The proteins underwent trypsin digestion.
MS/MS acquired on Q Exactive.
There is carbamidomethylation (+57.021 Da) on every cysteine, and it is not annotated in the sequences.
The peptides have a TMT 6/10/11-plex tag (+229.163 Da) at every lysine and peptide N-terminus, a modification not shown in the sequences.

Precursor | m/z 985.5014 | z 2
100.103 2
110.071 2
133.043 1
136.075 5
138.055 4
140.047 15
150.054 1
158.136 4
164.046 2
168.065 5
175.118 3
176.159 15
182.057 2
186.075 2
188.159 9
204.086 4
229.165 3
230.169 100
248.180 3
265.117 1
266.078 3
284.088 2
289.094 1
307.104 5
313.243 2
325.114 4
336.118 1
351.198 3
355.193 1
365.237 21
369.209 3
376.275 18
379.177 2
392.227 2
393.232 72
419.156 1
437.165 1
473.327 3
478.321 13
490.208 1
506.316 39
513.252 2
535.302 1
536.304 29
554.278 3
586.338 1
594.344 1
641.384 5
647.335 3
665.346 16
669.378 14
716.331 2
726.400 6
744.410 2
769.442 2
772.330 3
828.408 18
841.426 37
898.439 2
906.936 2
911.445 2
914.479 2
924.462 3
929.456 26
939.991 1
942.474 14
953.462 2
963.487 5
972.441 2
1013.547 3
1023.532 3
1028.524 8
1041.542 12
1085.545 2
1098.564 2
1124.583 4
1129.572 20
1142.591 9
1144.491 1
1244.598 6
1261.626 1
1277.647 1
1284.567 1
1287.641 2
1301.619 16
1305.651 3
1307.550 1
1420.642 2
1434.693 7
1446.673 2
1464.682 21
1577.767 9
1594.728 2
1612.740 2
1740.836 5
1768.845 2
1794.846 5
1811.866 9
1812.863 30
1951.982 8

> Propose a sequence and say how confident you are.
YIYGDTVTYECK [confident, 99%]

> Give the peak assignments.
230.169 intact tag, 393.232 b1, 506.316 b2, 841.426 b5, 536.304 y2, 929.456 y5, 1464.682 y10, 365.237 a1, 1129.572 y7, 376.275 y1, 828.408 y4, 665.346 y3, 1301.619 y9, 942.474 b6, 669.378 b3, 478.321 a2, 1041.542 b7, 1142.591 b8, 1577.767 y11, 1028.524 y6, 1434.693 b10, 1244.598 y8, 726.400 b4, 641.384 a3, 136.075 Imm-Y, 1124.583 b8-H2O, 1013.547 a7, 1023.532 b7-H2O, 1305.651 b9, 924.462 b6-H2O, 647.335 y3-H2O, 1287.641 b9-H2O, 1594.728 b11, 914.479 a6, 1446.673 y10-H2O, 911.445 y5-H2O, 336.118 YGD internal, 133.043 Imm-C(cam), 265.117 TY internal, 437.165 YGDT internal

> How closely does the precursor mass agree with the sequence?
Error in ppm: -1.3 (calculated m/z 985.5027).

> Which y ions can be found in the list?
y1, y2, y3, y4, y5, y6, y7, y8, y9, y10 and y11.